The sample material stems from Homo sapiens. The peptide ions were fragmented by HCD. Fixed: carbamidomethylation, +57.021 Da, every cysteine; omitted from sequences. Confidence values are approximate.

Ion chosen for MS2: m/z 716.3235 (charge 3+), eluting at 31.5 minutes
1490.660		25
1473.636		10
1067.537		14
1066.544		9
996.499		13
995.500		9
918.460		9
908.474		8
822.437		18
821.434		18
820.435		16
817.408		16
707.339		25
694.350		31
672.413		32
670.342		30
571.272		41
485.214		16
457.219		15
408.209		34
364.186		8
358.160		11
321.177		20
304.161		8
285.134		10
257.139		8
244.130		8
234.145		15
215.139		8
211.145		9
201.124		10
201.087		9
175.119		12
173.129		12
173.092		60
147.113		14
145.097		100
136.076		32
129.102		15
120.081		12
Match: TAAEFHPNSCNTFVYSSSK
Match confidence: 0.99
Modifications: only the fixed ones
Bonds covered: 11 of 18
Protein match: Serine/threonine-protein phosphatase 2A 55 kDa regulatory subunit B alpha isoform (PPP2R2A, P63151)
Position in protein: 230-248
Species: Homo sapiens
Neutral mass: 2145.949 Da
Peak annotations:
120.081 → imm(F)
129.102 → y(1)-H2O
136.076 → imm(Y)
145.097 → a(2)
147.113 → y(1)
173.092 → b(2)
201.087 → internal AE
234.145 → y(2)
244.130 → b(3)
257.139 → internal FH-CO
285.134 → internal FH
321.177 → y(3)
408.209 → y(4)
485.214 → internal AEFH
571.272 → y(5)
670.342 → y(6)
817.408 → y(7)
918.460 → y(8)
1473.636 → y(13)-NH3
1490.660 → y(13)